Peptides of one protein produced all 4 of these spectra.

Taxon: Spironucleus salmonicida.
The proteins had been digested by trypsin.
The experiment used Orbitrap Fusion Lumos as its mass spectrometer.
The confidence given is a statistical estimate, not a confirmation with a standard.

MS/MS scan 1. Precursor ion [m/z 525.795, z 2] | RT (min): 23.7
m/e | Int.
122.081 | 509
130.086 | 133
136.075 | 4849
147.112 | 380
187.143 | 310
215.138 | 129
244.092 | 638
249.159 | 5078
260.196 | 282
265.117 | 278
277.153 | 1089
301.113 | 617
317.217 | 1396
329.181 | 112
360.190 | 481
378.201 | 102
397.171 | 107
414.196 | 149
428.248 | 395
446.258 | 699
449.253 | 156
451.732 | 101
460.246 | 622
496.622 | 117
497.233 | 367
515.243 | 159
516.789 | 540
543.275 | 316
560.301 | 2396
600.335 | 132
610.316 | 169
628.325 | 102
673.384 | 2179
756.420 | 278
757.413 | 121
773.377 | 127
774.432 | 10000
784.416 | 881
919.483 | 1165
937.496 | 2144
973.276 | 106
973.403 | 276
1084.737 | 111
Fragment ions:
  130.086 y1-NH3
  136.075 Y immonium
  147.112 y1
  187.143 int(TI-CO)
  215.138 int(TI)
  244.092 int(NE)
  249.159 a2
  260.196 y2
  265.117 int(YT)
  277.153 b2
  301.113 int(NEG)
  317.217 y3
  329.181 int(TIN)
  360.190 b3-H2O
  378.201 b3
  414.196 int(INEG)
  428.248 y4-H2O
  446.258 y4
  460.246 y8-H2O++
  516.789 precursor-H2O++
  543.275 y5-NH3
  560.301 y5
  673.384 y6
  756.420 y7-H2O
  757.413 y7-NH3
  773.377 b7-H2O
  774.432 y7
  919.483 y8-H2O
  937.496 y8
Peptide: LYTINEGLK, 99%

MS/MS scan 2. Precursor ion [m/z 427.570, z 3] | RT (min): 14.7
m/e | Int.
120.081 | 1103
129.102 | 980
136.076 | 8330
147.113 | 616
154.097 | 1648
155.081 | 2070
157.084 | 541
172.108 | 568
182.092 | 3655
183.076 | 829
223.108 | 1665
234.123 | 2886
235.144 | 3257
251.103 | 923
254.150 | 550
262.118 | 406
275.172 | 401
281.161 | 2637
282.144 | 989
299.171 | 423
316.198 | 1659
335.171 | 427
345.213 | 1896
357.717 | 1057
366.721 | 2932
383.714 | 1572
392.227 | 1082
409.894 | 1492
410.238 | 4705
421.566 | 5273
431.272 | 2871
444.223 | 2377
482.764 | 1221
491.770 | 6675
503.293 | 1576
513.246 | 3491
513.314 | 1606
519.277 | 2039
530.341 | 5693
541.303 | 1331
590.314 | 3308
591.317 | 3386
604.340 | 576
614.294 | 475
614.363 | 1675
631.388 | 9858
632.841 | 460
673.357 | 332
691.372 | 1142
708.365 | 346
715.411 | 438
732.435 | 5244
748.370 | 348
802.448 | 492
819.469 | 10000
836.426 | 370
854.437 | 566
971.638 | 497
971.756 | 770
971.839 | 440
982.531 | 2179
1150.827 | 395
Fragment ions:
  129.102 y1-H2O
  136.076 Y immonium
  147.113 y1
  172.108 a2
  182.092 b2-H2O
  183.076 b2-NH3
  223.108 int(YS-CO)
  251.103 int(YS)
  275.172 y2
  281.161 b3-H2O
  282.144 b3-NH3
  299.171 b3
  316.198 y5++
  357.717 y6-H2O++
  366.721 y6++
  410.238 y7++
  421.566 precursor-H2O+++
  431.272 y3
  444.223 b4-H2O
  482.764 y8-H2O++
  491.770 y8++
  513.314 y4-NH3
  530.341 y4
  541.303 y9++
  614.363 y5-NH3
  631.388 y5
  715.411 y6-NH3
  732.435 y6
  802.448 y7-NH3
  819.469 y7
  982.531 y8
Peptide: QAVYSTTVRQK, 99%

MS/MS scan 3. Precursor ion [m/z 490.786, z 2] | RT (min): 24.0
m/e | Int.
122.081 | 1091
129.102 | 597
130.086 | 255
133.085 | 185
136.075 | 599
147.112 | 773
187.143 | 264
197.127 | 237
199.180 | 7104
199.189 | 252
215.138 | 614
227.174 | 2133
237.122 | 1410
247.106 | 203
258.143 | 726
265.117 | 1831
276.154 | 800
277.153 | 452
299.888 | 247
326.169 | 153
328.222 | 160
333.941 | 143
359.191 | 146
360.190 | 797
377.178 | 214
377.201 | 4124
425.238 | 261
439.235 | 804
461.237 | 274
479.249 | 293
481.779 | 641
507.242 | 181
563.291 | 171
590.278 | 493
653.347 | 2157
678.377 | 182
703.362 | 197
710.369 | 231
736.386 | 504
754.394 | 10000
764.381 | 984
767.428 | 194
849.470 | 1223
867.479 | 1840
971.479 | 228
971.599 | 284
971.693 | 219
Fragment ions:
  129.102 y1-H2O
  130.086 y1-NH3
  136.075 Y immonium
  147.112 y1
  187.143 int(LT-CO)
  197.127 int(LT-H2O)
  199.180 a2
  215.138 int(LT)
  227.174 b2
  237.122 int(TY-CO)
  247.106 int(TY-H2O)
  258.143 y2-H2O
  265.117 int(TY)
  276.154 y2
  277.153 int(YI)
  328.222 b3
  359.191 y3-H2O
  377.201 y3
  425.238 y7-H2O++
  479.249 int(TYIT)
  481.779 precursor-H2O++
  507.242 int(YITE)
  653.347 y5
  736.386 y6-H2O
  754.394 y6
  849.470 y7-H2O
  867.479 y7
Peptide: LLTYITEK, 99%

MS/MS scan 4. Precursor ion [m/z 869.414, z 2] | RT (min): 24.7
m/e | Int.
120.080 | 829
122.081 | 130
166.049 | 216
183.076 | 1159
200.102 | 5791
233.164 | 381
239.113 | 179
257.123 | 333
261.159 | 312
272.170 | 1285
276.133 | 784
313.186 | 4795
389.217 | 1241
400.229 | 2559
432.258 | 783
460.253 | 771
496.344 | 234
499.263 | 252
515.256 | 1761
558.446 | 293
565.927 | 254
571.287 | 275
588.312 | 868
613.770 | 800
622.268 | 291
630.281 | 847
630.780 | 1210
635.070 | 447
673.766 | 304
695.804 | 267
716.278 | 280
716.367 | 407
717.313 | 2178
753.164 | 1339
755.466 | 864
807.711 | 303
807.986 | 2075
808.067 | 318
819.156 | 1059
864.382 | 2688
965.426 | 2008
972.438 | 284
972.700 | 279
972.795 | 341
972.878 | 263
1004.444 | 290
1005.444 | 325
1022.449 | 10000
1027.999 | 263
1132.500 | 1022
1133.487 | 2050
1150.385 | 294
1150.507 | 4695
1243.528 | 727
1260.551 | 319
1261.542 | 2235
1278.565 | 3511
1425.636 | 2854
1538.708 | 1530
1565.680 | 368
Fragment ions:
  120.080 F immonium
  183.076 b2-NH3
  200.102 b2
  233.164 int(LF-CO)
  257.123 int(QQ)
  261.159 int(LF)
  272.170 y2
  276.133 int(FQ)
  313.186 b3
  389.217 int(QLF)
  400.229 y3
  432.258 a4
  460.253 b4
  515.256 y4
  571.287 b5-NH3
  588.312 b5
  630.281 y5
  630.780 y11-H2O++
  716.367 b6
  717.313 y6
  864.382 y7
  965.426 y8
  1004.444 y9-H2O
  1005.444 y9-H2O isotope
  1022.449 y9
  1132.500 y10-H2O
  1133.487 y10-NH3
  1150.507 y10
  1260.551 y11-H2O
  1261.542 y11-NH3
  1278.565 y11
  1425.636 y12
  1538.708 y13
Peptide: AQLFQQGTFSDDQPR, 99%

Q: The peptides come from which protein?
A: Kinase (SS50377_18486, V6LCH9).

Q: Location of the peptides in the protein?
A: LLTYITEK (568-575), LYTINEGLK (607-615), QAVYSTTVRQK (807-817), AQLFQQGTFSDDQPR (1044-1058).

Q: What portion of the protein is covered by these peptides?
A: Together they cover 43 out of 1191 residues (4%).